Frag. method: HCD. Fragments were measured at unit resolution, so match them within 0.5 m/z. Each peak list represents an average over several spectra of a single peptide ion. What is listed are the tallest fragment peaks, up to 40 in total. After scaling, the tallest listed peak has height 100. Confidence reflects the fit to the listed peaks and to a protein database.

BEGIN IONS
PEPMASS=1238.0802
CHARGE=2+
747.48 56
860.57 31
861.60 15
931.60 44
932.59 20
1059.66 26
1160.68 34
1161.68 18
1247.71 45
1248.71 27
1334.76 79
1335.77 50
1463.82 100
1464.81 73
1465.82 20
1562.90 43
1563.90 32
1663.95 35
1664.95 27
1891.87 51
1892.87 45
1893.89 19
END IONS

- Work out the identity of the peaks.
  y(6) = 747.48; y(7) = 860.57; y(7) isotope = 861.60; y(8) = 931.60; y(8) isotope = 932.59; y(9) = 1059.66; y(10) = 1160.68; y(10) isotope = 1161.68; y(11) = 1247.71; y(11) isotope = 1248.71; y(12) = 1334.76; y(12) isotope = 1335.77; y(13) = 1463.82; y(13) isotope = 1464.81; y(14) = 1562.90; y(14) isotope = 1563.90; y(15) = 1663.95; y(15) isotope = 1664.95; y(17) = 1891.87; y(17) isotope = 1892.87

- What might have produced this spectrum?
  1. FSYGEPMTVESSTQAIC[Carbamidomethyl]DLALR (99%)